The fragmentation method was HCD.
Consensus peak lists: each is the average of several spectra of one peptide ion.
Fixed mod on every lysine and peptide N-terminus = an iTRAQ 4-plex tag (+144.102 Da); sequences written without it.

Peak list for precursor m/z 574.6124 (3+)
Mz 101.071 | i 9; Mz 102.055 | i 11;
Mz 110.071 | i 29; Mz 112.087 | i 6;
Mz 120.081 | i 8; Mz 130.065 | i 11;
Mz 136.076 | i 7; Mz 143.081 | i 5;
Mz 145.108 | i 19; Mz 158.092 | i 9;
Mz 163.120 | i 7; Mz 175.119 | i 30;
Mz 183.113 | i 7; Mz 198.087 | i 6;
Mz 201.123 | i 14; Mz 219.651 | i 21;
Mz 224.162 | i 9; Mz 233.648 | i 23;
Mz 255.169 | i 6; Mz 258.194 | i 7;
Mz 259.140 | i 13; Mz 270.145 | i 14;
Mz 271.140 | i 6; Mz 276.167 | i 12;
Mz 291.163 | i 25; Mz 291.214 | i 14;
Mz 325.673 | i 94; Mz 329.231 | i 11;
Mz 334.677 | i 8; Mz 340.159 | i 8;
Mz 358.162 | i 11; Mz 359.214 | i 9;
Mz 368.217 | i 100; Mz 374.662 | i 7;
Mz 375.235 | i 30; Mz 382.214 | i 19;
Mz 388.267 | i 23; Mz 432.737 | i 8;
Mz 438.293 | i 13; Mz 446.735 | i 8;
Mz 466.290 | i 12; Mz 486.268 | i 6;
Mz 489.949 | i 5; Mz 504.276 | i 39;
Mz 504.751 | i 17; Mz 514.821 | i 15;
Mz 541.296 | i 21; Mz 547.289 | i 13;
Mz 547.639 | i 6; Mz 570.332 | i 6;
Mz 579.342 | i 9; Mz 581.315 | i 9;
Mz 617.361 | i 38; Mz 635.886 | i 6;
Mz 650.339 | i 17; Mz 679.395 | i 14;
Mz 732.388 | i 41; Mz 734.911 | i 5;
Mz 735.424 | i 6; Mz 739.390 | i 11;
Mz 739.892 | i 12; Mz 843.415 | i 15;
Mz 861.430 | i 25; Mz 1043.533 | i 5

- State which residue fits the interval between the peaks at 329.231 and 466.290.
  Peak-to-peak difference 137.059; matches histidine (H), residue mass 137.059.

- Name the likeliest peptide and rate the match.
  LAHDS[Phospho]LEDLEVTR, 99%

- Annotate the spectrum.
  102.06  immonium E
110.07  immonium H
112.09  immonium R-NH3
145.11  intact tag
158.09  y1-NH3
175.12  y1
183.11  internal VT-H2O
201.12  internal VT
233.65  b3++
258.19  b1
259.14  y2-NH3
276.17  y2
291.16  b4++
325.67  b5-H3PO4++
329.23  b2
358.16  internal LED
374.66  b5++
375.24  y3
382.21  b6-H3PO4++
438.29  a3
446.74  b7-H3PO4++
466.29  b3
486.27  y4-H2O
504.28  y4
581.32  b4
617.36  y5
650.34  b5-H3PO4
732.39  y6
1043.53  y9-H3PO4

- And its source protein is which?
  Polyamine-transporting ATPase 13A3 (Atp13a3, Q5XF89), residues 809 to 821.

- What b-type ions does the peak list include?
  b1, b2, b3, b4 and b5.

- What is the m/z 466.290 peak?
  m/z: 466.290 | Ion: b3 | Description: the first 3 residues (LAH), charge 1+